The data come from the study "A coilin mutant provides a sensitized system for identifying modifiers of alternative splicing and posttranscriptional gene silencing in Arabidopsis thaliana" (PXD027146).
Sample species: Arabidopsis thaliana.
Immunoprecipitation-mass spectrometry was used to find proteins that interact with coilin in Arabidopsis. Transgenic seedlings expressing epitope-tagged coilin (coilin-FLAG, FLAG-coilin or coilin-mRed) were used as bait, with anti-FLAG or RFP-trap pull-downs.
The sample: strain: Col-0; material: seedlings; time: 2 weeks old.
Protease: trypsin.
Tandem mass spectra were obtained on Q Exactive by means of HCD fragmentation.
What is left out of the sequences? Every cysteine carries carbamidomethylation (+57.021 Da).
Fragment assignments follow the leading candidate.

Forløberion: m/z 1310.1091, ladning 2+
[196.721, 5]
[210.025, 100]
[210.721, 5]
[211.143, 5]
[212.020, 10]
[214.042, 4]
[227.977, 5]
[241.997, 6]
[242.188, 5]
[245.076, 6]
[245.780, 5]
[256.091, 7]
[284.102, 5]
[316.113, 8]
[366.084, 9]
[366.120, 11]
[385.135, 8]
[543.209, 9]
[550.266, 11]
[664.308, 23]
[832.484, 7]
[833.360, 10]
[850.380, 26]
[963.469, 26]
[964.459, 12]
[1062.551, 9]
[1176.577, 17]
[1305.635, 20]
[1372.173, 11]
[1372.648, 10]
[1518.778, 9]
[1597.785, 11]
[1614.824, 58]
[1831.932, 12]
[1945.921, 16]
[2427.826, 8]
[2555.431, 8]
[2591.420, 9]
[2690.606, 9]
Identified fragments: 211.143: internal-PL | 245.076: internal-DE | 256.091: b3-H2O | 316.113: internal-DEA | 385.135: b4-H2O | 543.209: b6-H2O | 550.266: y5 | 664.308: y6 | 833.360: y7-NH3 | 850.380: y7 | 963.469: y8 | 964.459: y17-H2O²⁺ | 1062.551: y9 | 1176.577: y10 | 1305.635: y11 | 1597.785: y14-NH3 | 1614.824: y14 | 1945.921: y17
Call: GTDEASLDSEPLVENVLWNGNMTK
Confidence: very likely, 90%
Modifications: none; Formula: C111H175N29O42S; Precursor error: -5.1 ppm; Intensity explained: 53%; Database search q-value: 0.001; Precursor neutral mass: 2618.204 Da; Peptide ends: one end was not made by the enzyme